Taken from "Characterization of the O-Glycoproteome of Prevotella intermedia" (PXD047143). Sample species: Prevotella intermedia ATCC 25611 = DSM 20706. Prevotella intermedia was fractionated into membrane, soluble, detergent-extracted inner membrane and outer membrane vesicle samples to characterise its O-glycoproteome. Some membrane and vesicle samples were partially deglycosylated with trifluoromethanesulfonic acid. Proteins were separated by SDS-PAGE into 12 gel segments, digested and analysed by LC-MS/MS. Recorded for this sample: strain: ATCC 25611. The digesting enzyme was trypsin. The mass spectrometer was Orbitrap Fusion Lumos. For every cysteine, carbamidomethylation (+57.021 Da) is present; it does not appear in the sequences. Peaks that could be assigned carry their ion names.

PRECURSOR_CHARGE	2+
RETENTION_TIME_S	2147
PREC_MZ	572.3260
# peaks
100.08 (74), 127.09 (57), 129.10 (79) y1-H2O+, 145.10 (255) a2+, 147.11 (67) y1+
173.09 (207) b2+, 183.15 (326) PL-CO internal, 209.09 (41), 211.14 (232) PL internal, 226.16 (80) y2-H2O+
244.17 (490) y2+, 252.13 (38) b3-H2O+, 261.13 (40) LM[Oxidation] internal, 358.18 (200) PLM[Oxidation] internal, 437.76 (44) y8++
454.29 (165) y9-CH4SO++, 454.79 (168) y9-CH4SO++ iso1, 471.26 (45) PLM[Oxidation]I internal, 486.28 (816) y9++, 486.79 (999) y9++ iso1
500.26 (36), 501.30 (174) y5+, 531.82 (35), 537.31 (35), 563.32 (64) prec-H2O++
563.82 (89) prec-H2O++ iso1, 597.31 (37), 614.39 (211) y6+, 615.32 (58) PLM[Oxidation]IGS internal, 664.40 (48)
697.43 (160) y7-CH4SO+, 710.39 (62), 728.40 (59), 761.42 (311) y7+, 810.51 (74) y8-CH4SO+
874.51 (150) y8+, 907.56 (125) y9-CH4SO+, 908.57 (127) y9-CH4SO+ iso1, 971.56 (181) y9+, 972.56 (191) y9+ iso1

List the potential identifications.
ATPLM[Oxidation]IGSLPK (prob. 0.99)

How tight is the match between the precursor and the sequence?
Taking 572.3257 as the calculated m/z, the error equals +0.5 ppm.

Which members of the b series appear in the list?
b2.

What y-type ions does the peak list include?
y1, y2, y5, y6, y7, y8 and y9.